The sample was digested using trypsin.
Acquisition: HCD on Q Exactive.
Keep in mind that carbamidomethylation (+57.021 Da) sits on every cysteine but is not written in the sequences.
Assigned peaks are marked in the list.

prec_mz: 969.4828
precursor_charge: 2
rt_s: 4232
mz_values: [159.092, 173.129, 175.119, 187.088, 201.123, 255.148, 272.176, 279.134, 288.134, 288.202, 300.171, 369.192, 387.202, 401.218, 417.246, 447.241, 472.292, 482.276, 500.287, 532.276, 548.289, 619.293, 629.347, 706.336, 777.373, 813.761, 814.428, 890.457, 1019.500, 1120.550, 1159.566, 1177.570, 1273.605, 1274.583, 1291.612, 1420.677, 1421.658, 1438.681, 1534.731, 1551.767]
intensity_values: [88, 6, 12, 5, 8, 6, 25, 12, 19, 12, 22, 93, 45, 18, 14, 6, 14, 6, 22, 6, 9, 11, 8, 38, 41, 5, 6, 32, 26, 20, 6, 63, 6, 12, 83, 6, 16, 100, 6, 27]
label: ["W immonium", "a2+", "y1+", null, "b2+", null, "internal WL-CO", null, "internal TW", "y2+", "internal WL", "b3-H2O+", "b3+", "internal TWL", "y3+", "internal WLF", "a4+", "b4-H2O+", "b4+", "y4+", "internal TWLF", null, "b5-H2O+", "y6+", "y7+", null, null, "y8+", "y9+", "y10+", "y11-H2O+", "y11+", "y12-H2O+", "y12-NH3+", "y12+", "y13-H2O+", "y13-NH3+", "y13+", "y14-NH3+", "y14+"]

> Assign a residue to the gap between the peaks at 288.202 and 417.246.
For a gap of 129.044, the match is glutamate (E), with residue mass 129.043.

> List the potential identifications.
  VTWLFNGTELASSDELR, probability 99%

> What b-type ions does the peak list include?
b2, b3 and b4.